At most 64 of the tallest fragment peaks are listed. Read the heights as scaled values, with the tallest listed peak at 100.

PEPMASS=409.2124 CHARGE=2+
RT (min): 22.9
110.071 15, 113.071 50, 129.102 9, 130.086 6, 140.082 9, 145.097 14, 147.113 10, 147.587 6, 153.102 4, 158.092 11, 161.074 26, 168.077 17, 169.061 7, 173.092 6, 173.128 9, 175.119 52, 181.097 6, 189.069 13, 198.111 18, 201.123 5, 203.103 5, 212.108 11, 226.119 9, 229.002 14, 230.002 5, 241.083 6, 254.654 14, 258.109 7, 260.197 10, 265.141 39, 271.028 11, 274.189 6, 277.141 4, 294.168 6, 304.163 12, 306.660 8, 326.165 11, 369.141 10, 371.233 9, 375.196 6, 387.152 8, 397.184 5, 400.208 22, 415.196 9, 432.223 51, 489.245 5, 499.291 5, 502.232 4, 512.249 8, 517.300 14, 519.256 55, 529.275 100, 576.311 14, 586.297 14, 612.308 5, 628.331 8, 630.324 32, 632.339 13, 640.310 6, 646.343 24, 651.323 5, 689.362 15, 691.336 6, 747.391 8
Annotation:
- y1, 175.12
- y2, 304.16
- y3, 375.20
- y4, 432.22
- y5, 519.26
- y6, 632.34
- y7, 689.36
- y4-NH3, 415.20
- y5-NH3, 502.23
- b2-H2O, 168.08
- b2-NH3, 169.06
- a2, 158.09
- p-H2O++, 400.21
- GAE internal, 258.11
Match: QGLSGAER
P(correct): 99%
Formula: C32H56N12O13 | Precursor error: +1.5 ppm | Intensity explained: 30% | Bonds covered: 7 of 7 | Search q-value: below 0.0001 | Protein: Phthiocerol/phthiodiolone dimycocerosyl transferase (papA5, P9WIN5) | Observed mass: 816.410 Da

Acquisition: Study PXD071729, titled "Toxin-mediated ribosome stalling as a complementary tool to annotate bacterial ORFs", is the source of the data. The analysed material came from Mycobacterium tuberculosis H37Rv. Peptides were generated by digestion with trypsin. Data acquired on Orbitrap Eclipse.